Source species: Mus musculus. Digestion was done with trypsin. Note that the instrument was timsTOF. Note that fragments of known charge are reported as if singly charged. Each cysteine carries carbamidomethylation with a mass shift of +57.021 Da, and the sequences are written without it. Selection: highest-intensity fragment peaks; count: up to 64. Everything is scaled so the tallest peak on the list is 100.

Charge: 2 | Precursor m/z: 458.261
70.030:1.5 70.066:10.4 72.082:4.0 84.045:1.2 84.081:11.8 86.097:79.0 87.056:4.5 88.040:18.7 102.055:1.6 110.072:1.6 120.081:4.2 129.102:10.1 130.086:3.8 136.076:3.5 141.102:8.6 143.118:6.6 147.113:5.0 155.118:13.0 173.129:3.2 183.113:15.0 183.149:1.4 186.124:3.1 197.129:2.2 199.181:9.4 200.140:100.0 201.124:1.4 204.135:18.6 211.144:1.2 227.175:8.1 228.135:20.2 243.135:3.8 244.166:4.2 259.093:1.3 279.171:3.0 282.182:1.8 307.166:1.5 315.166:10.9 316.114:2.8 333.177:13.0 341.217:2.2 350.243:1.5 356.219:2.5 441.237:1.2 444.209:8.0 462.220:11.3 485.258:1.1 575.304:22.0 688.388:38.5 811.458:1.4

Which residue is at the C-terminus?
Lysine, written K.

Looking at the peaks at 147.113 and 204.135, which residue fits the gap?
Observed difference: 57.022. Matching residue: glycine (G). Residue mass: 57.021.

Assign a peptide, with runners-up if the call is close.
{"NIILEEGK": "99%"}

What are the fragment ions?
200.140 a2, 86.097 Imm-L/I, 688.388 y6, 575.304 y5, 228.135 b2, 204.135 y2, 333.177 y3, 84.081 Imm-K-17, 462.220 y4, 315.166 y3-18, 129.102 y1-18, 199.181 internal-II-28, 227.175 internal-II, 444.209 y4-18, 147.113 y1, 87.056 a1, 243.135 internal-LE, 130.086 y1-17, 186.124 y2-18, 316.114 internal-EEG, 356.219 internal-ILE, 341.217 b3, 102.055 Imm-E, 259.093 internal-EE, 84.045 Imm-E-18, 485.258 internal-ILEE

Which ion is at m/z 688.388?
m/z 688.388 is y6: the last 6 residues (ILEEGK), charge 1+.

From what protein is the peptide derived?
Cofilin-1 (Cfl1, P18760), residues 46 to 53.

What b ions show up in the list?
b2 and b3.

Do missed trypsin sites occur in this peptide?
There are none.